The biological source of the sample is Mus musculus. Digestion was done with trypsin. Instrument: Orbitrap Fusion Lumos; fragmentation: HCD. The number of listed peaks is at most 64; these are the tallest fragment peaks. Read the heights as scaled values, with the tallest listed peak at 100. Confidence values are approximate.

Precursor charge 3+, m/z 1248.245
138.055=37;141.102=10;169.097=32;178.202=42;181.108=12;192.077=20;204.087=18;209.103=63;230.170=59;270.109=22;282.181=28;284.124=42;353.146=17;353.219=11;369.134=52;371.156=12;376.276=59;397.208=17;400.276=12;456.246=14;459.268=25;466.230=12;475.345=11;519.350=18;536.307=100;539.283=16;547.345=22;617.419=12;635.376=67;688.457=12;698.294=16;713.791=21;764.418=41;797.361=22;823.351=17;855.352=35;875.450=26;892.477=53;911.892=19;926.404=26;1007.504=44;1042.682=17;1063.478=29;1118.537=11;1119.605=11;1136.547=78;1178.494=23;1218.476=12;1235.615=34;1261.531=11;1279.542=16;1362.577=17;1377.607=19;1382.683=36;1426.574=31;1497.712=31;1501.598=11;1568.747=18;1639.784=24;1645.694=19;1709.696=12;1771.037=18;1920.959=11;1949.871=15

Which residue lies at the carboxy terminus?
K (lysine).

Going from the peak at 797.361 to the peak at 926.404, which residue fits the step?
Observed difference: 129.043. Matching residue: glutamate (E). Residue mass: 129.043.

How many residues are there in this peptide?
31 amino acid residues.

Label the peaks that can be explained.
y1 +K[TMT6plex] (376.276), y2 +C[Carbamidomethyl] (536.307), y3 +V (635.376), y4 +E (764.418), y5 +Q (892.477), y6 +D (1007.504), y7 +E (1136.547), y8 +V (1235.615), y9 +F (1382.683), y10 +D (1497.712), y11 +A (1568.747), y12 +A (1639.784), y15 +PAI (1920.959), b2 +AH (209.103), b3 +C[Carbamidomethyl] (369.134), b6 +LSE (698.294), b7 +V (797.361), b8 +E (926.404), b10 +HD (1178.494), b11 +T (1279.542), b12 +M[Oxidation] (1426.574), b12 2+ (713.791), b15 +PAD (1709.696), b15 2+ (855.352), b16 2+ +L (911.892), y5-NH3 (875.450), y7-H2O (1118.537), b11-H2O (1261.531), b12-CH4SO (1362.577), b15-CH4SO (1645.694), a2 (181.108), int PA-CO (141.102), int PA (169.097), int LPA (282.181), int PAD (284.124), int PAIA (353.219), int PADL (397.208), int PAIAAD (539.283), tag ion (230.170)

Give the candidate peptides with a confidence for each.
AHC[Carbamidomethyl]LSEVEHDTM[Oxidation]PADLPAIAADFVEDQEVC[Carbamidomethyl]K[TMT6plex]
Est. probability: 99%
Lower-ranked matches: none